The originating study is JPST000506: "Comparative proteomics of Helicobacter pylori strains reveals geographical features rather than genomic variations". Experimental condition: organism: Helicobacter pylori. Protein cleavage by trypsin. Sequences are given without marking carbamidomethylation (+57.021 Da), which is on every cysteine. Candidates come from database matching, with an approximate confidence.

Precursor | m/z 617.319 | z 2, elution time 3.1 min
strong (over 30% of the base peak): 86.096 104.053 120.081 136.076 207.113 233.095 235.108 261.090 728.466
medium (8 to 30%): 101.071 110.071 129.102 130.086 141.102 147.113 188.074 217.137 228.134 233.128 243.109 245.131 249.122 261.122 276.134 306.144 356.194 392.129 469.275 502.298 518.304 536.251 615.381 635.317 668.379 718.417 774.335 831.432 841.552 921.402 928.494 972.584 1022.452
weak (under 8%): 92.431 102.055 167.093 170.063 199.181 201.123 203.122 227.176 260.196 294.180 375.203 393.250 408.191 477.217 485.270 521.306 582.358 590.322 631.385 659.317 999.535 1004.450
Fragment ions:
- 101.071: Imm-Q
- 120.081: Imm-F
- 129.102: y1-18
- 130.086: y1-17
- 136.076: Imm-Y
- 147.113: y1
- 207.113: a2
- 235.108: b2
- 294.180: y2
- 306.144: b3
- 375.203: FQV internal
- 393.250: y3
- 408.191: PYF internal
- 521.306: y4
- 536.251: PYFQ internal
- 635.317: PYFQV internal
- 668.379: y5
- 831.432: y6
- 928.494: y7
- 999.535: y8
Likeliest peptide: AYAPYFQVFK [0.99]
PTMs: none; Formula: C63H84N12O14; Matched intensity: 41%; Bond coverage: 8 of 9; Neutral mass: 1232.623 Da
Another precursor seems to contribute: MEMIILNQIK [z=2] - y2 260.196, b2 261.090, b3 392.129, y4 502.298, y5 615.381, y6 728.466, y7 841.552, y8 972.584